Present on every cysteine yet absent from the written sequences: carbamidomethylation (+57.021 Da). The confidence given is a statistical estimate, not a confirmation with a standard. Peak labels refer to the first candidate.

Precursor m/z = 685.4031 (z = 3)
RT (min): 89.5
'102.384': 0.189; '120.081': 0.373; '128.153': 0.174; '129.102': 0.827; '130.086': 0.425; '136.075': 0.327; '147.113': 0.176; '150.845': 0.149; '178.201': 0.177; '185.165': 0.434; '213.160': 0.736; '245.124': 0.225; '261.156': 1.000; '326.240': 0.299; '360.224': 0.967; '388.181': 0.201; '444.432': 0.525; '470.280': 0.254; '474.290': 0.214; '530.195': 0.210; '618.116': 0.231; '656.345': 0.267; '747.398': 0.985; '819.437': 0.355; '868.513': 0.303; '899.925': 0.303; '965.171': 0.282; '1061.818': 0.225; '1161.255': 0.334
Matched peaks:
129.10: y1-H2O
130.09: y1-NH3
147.11: y1
185.17: a2
213.16: b2
261.16: y3
326.24: b3
360.22: y4
747.40: y9
868.51: b8
Top candidate: IVLLNDTVAALLAGASTAVGGK (confidence 0.90)
Precursor error: +4.5 ppm
Explained intensity: 55%
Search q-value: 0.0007
Measured neutral mass: 2053.187 Da

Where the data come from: Recorded for this sample: material: cell pellet. The proteins had been digested by trypsin. The mass spectrometer used for acquisition was Q Exactive.